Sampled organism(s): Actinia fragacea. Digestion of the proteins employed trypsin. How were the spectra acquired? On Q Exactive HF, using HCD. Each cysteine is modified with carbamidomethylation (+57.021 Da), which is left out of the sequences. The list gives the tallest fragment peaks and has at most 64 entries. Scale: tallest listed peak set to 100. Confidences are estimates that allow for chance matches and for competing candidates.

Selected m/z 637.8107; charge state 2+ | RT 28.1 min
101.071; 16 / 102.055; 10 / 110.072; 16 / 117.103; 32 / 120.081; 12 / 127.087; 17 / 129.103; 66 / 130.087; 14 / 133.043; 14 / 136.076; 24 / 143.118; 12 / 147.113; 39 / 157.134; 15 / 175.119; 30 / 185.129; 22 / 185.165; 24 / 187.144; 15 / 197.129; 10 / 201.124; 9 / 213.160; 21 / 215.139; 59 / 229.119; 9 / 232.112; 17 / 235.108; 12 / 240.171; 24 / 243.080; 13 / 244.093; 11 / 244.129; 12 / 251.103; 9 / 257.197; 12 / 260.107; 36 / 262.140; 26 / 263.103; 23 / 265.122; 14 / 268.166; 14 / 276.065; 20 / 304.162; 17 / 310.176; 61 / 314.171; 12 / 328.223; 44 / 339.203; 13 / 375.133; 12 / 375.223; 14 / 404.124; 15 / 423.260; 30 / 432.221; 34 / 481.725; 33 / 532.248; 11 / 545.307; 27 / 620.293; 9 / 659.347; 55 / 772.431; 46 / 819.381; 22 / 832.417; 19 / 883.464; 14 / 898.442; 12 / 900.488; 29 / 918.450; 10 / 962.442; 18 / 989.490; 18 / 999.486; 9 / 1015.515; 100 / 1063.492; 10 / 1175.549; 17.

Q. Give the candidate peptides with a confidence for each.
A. VCDQLNIQER
Probability correct: 0.99

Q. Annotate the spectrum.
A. 101.071 [imm Q]; 102.055 [imm E]; 133.043 [imm C(cam)]; 175.119 [y1]; 232.112 [a2]; 260.107 [b2]; 304.162 [y2]; 375.133 [b3]; 404.124 [internal CDQ]; 432.221 [y3]; 545.307 [y4]; 659.347 [y5]; 772.431 [y6]; 883.464 [y7-NH3]; 900.488 [y7]; 1015.515 [y8]; 1175.549 [y9]

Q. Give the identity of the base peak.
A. At m/z 1015.515: y8, corresponding to the last 8 residues (DQLNIQER), charge 1+.

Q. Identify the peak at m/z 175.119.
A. Ion y1 is the peak at m/z 175.119: the last residue (R), charge 1+.

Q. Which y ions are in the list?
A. y1, y2, y3, y4, y5, y6, y7, y8 and y9.